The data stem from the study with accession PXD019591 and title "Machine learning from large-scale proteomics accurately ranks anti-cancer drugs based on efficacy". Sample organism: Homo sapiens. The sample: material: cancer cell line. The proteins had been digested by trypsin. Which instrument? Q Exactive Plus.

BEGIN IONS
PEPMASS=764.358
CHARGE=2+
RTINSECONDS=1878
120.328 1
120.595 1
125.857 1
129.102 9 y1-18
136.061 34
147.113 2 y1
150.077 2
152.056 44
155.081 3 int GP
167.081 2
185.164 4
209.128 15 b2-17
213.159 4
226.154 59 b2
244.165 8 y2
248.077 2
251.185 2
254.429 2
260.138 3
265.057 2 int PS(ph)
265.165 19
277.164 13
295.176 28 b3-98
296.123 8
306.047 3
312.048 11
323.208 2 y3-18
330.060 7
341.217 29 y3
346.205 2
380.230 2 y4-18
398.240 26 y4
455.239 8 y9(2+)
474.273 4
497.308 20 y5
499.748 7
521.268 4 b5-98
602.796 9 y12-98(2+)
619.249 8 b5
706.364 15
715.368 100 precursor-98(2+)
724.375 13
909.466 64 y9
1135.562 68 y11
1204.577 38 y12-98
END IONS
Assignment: KPS(ph)PEPEGEVGPPK 0.75 or PKS(ph)PEPEGEVGPPK 0.25
The peaks leave doubt about the order of one residue pair.
Observed mass: 1526.701 Da